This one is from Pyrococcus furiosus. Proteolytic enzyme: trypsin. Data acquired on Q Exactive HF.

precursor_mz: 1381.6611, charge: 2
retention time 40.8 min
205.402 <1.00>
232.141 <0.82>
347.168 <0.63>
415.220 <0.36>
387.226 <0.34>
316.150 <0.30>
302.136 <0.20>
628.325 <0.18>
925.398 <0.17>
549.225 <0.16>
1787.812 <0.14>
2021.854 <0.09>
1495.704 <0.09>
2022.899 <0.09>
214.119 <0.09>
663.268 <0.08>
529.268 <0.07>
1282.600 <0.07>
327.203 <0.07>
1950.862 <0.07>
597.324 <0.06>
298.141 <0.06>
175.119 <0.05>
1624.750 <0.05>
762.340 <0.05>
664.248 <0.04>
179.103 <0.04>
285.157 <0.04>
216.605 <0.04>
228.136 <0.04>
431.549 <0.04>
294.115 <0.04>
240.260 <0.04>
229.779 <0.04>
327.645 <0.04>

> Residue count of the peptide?
It contains 24 residues.

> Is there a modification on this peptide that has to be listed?
No modification to report.

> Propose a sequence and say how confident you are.
* ISDVINVAYYEDVKEVYVNSDDGR, 99%

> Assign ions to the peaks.
y1: 175.12
y2: 232.14
y3: 347.17
y5: 549.23
y6: 663.27
y7: 762.34
y8: 925.40
y13: 1495.70
y14: 1624.75
y15: 1787.81
y16: 1950.86
b3: 316.15
b4: 415.22
b3-H2O: 298.14
a4: 387.23
internal NV: 214.12
internal IN: 228.14
internal NVA: 285.16
internal SDV: 302.14
internal VIN: 327.20

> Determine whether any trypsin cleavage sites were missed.
1; cleavage was missed after K14.